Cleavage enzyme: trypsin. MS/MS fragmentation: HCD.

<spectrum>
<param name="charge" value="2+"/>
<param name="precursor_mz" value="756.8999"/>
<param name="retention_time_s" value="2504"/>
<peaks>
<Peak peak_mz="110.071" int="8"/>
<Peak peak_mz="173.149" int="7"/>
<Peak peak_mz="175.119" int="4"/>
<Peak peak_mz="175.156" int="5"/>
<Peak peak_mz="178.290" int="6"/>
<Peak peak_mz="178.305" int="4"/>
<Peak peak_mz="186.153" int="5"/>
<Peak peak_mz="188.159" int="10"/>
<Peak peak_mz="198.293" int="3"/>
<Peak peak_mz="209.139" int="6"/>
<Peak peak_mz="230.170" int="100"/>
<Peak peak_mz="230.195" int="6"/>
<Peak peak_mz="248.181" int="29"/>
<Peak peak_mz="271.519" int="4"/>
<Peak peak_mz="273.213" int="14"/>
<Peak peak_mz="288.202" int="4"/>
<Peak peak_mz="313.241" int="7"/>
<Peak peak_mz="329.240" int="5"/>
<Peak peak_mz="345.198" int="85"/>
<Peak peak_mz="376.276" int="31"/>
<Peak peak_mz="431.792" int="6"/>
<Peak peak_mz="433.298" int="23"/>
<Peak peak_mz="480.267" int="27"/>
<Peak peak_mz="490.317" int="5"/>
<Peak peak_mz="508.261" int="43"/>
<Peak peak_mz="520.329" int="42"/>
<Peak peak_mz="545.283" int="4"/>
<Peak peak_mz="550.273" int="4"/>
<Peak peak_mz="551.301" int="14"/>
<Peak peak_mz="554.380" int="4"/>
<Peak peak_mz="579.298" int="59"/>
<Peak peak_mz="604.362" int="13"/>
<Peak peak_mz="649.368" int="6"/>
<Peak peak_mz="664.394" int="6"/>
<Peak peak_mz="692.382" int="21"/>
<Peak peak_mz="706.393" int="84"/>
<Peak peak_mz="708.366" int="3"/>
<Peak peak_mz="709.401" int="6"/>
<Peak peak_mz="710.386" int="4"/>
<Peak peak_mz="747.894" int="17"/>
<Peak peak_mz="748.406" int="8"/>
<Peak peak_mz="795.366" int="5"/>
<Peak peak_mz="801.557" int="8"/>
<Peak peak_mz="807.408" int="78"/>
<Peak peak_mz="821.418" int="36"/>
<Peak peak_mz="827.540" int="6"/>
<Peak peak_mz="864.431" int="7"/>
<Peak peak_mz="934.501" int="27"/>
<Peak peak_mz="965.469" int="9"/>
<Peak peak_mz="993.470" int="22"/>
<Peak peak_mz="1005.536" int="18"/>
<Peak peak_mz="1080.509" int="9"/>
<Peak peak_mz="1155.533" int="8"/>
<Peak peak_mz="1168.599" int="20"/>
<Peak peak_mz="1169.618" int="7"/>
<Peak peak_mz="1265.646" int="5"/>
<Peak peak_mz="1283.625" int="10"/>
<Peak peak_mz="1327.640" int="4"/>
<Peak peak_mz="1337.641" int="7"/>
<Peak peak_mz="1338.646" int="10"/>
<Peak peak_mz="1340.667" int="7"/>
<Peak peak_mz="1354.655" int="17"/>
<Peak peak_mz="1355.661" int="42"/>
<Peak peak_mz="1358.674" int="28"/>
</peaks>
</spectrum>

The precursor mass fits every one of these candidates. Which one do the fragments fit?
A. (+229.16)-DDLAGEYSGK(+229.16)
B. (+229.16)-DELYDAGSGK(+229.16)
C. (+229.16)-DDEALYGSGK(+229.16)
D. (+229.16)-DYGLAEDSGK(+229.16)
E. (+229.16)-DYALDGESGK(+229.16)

Candidate E: (+229.16)-DYALDGESGK(+229.16).

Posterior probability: 99%
Peak labels:
* 230.170 = tag ion
* 345.198 = b1
* 706.393 = y5
* 807.408 = b5
* 579.298 = b3
* 508.261 = b2
* 520.329 = y3
* 821.418 = y6
* 376.276 = y1
* 480.267 = a2
* 934.501 = y7
* 433.298 = y2
* 993.470 = b7
* 692.382 = b4
* 1168.599 = y9
* 1005.536 = y8
* 747.894 = p-18^2
* 551.301 = a3
* 1080.509 = b8
* 864.431 = b6
* 649.368 = y4